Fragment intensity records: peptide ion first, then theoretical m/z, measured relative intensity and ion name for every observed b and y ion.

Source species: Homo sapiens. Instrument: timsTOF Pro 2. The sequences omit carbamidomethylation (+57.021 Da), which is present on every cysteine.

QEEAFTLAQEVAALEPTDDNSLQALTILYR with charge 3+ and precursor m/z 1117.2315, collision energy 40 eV
m/z 338.182 intensiteit 962 y2
m/z 451.266 intensiteit 611 y3
m/z 564.350 intensiteit 398 y4
m/z 605.257 intensiteit 647 b5
m/z 665.398 intensiteit 204 y5
m/z 706.304 intensiteit 185 b6
m/z 778.482 intensiteit 250 y6
m/z 819.388 intensiteit 444 b7
m/z 849.519 intensiteit 453 y7
m/z 860.449 intensiteit 426 y15^2+
m/z 890.425 intensiteit 500 b8
m/z 924.971 intensiteit 342 y16^2+
m/z 977.578 intensiteit 342 y8
m/z 981.513 intensiteit 999 y17^2+
m/z 1018.484 intensiteit 324 b9
m/z 1052.550 intensiteit 509 y19^2+
m/z 1177.694 intensiteit 351 y10
m/z 1246.595 intensiteit 92 b11
m/z 1317.632 intensiteit 398 b12
m/z 1630.796 intensiteit 601 b15

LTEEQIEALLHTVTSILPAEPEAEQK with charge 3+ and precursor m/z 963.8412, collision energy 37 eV
m/z 499.743 intensiteit 536 y9^2+
m/z 556.285 intensiteit 609 y10^2+
m/z 601.283 intensiteit 476 b5
m/z 639.340 intensiteit 291 b11^2+
m/z 689.864 intensiteit 648 b12^2+
m/z 701.346 intensiteit 761 y6
m/z 714.367 intensiteit 999 b6
m/z 739.398 intensiteit 271 b13^2+
m/z 756.401 intensiteit 450 y14^2+
m/z 789.922 intensiteit 331 b14^2+
m/z 833.438 intensiteit 357 b15^2+
m/z 889.980 intensiteit 483 b16^2+
m/z 901.426 intensiteit 476 y8
m/z 914.447 intensiteit 265 b8
m/z 946.522 intensiteit 476 b17^2+
m/z 998.479 intensiteit 364 y9
m/z 1024.057 intensiteit 463 y19^2+
m/z 1027.531 intensiteit 370 b9
m/z 1088.578 intensiteit 483 y20^2+
m/z 1095.089 intensiteit 304 b20^2+
m/z 1111.563 intensiteit 404 y10
m/z 1140.615 intensiteit 463 b10
m/z 1145.120 intensiteit 476 y21^2+

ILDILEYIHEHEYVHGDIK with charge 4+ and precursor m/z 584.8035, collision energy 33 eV
m/z 260.197 intensiteit 964 y2
m/z 342.202 intensiteit 413 b3
m/z 375.224 intensiteit 215 y3
m/z 432.245 intensiteit 525 y4
m/z 569.304 intensiteit 999 y5
m/z 668.373 intensiteit 405 y6
m/z 682.323 intensiteit 190 y11^2+
m/z 738.865 intensiteit 491 y12^2+
m/z 820.397 intensiteit 620 y13^2+
m/z 941.460 intensiteit 207 y15^2+
m/z 960.479 intensiteit 190 y8
m/z 1055.516 intensiteit 233 y17^2+
m/z 1097.537 intensiteit 207 y9
m/z 1226.580 intensiteit 396 y10

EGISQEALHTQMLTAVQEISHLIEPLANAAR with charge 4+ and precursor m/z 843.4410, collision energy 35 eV
m/z 300.155 intensiteit 731 b3
m/z 356.709 intensiteit 999 y7^2+
m/z 387.187 intensiteit 611 b4
m/z 421.230 intensiteit 333 y8^2+
m/z 431.236 intensiteit 389 y4
m/z 502.273 intensiteit 176 y5
m/z 515.246 intensiteit 675 b5
m/z 597.791 intensiteit 537 b11^2+
m/z 615.357 intensiteit 647 y6
m/z 644.289 intensiteit 712 b6
m/z 646.359 intensiteit 426 y12^2+
m/z 712.410 intensiteit 684 y7
m/z 719.853 intensiteit 999 b13^2+
m/z 828.410 intensiteit 102 b8
m/z 831.452 intensiteit 426 y15^2+
m/z 841.453 intensiteit 453 y8
m/z 880.986 intensiteit 694 y16^2+
m/z 916.505 intensiteit 564 y17^2+
m/z 954.537 intensiteit 398 y9
m/z 967.029 intensiteit 860 y18^2+
m/z 1066.516 intensiteit 694 b10
m/z 1067.621 intensiteit 296 y10
m/z 1089.091 intensiteit 231 y20^2+

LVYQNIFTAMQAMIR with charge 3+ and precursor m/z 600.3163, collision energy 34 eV
m/z 376.223 intensiteit 549 b3
m/z 419.243 intensiteit 540 y3
m/z 490.281 intensiteit 483 y4
m/z 504.282 intensiteit 598 b4
m/z 618.325 intensiteit 540 b5
m/z 618.339 intensiteit 999 y5
m/z 731.409 intensiteit 197 b6
m/z 749.380 intensiteit 74 y6
m/z 820.417 intensiteit 704 y7
m/z 921.464 intensiteit 459 y8
m/z 1050.562 intensiteit 344 b9
m/z 1068.533 intensiteit 344 y9
m/z 1295.660 intensiteit 213 y11

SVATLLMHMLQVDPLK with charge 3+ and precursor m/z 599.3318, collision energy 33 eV
m/z 286.176 intensiteit 963 y5^2+
m/z 357.250 intensiteit 809 y3
m/z 472.268 intensiteit 452 y8^2+
m/z 472.277 intensiteit 999 y4
m/z 540.797 intensiteit 725 y9^2+
m/z 571.345 intensiteit 452 y5
m/z 662.859 intensiteit 666 y11^2+
m/z 699.404 intensiteit 523 y6
m/z 805.444 intensiteit 666 y14^2+
m/z 853.460 intensiteit 357 b8
m/z 1080.587 intensiteit 666 y9
m/z 1211.628 intensiteit 321 y10